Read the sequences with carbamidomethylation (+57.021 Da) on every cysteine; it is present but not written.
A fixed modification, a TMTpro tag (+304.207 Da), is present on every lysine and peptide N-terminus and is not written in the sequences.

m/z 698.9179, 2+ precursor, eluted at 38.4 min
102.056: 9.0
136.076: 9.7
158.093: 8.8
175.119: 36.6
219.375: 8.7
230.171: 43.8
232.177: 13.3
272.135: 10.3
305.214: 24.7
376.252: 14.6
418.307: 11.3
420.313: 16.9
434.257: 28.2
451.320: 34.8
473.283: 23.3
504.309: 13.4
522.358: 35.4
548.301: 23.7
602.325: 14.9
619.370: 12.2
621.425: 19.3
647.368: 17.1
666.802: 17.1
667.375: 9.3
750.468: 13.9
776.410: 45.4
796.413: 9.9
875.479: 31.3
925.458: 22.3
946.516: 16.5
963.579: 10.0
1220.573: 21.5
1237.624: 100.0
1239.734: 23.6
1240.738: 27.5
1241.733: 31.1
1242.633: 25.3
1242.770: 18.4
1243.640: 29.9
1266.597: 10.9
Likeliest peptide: ENVEVAK (prob. 0.99)
Mods: only the fixed ones | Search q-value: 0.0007 | Precursor neutral mass: 1395.821 Da
Assignments: imm E 102.056, whole tag 305.214, b1 434.257, y1 451.320, y6-H2O(2+) 473.283, y2 522.358, b2 548.301, a3 619.370, y3 621.425, b3 647.368, y4 750.468, b4 776.410, b5 875.479, b6 946.516, y6 963.579
Probably mixed in: AQYEEIANR (2+, m/z 699.37): y1 175.119, b2 504.309, y5 602.325, b3 667.375, b4 796.413, b5 925.458

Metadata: Species sampled: Arabidopsis thaliana. Sample details: material: seedlings; medium: MS solid medium. Protein digestion was performed with trypsin. Instrument: Q Exactive HF, HCD.